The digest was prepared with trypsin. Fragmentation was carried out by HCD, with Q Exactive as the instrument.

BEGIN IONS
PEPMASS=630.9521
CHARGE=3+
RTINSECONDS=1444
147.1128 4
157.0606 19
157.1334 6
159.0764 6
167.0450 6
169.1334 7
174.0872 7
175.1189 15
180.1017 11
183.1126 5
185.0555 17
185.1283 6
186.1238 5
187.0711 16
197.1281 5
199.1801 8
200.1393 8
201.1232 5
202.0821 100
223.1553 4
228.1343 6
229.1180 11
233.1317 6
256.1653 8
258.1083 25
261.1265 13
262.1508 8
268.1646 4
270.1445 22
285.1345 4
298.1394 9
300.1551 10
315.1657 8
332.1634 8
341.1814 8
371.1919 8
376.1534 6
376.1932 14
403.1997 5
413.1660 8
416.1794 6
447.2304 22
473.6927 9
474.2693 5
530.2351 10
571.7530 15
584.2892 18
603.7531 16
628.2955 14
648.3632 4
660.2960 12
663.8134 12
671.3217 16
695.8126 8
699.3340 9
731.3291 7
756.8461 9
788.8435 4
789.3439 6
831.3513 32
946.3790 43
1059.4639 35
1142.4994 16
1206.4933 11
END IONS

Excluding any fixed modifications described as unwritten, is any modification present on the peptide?
Yes. Modification list: oxidation on M8 and carbamidomethylation on C11.

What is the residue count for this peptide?
Residues: 17.

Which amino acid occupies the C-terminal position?
Arginine, written R.

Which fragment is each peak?
y1: 175.1189
y2: 262.1508
y3: 376.1932
y4: 447.2304
y5: 584.2892
y6: 671.3217
y7: 831.3513
y7^2: 416.1794
y8: 946.3790
y8^2: 473.6927
y9: 1059.4639
y9^2: 530.2351
y10: 1206.4933
y10^2: 603.7531
y11^2: 660.2960
y12^2: 695.8126
y13^2: 731.3291
y14^2: 788.8435
b2: 202.0821
b3: 315.1657
y10-CH4SO: 1142.4994
y10-CH4SO^2: 571.7530
y11-CH4SO^2: 628.2955
y12-CH4SO^2: 663.8134
y13-CH4SO^2: 699.3340
y14-CH4SO^2: 756.8461
b2-NH3: 185.0555
b3-NH3: 298.1394
b4-NH3: 413.1660
a2: 174.0872
int AL-CO: 157.1334
int DA-CO: 159.0764
int AL: 185.1283
int DA: 187.0711
int NL-CO: 200.1393
int LD-CO: 201.1232
int NL: 228.1343
int LD: 229.1180
int LM[Oxidation]-CO: 233.1317
int AAL: 256.1653
int DAA: 258.1083
int LM[Oxidation]: 261.1265
int LDA: 300.1551
int ALM[Oxidation]: 332.1634
int LDAA: 371.1919
int M[Oxidation]ID: 376.1534
int AALM[Oxidation]: 403.1997
y14^2+i: 789.3439

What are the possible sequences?
SNLDAALM[Oxidation]IDC[Carbamidomethyl]SHANSR - almost certain

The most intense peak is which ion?
m/z 202.0821, ion b2, the first 2 residues (SN), charge 1+.

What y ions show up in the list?
y1, y2, y3, y4, y5, y6, y7, y8, y9, y10, y11, y12, y13 and y14.

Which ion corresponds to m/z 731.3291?
The ion y13^2 gives the peak at m/z 731.3291; it corresponds to the last 13 residues (AALMIDCSHANSR), charge 2+.

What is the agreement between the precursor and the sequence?
theoretical_mz=630.9526; error=-0.8 ppm.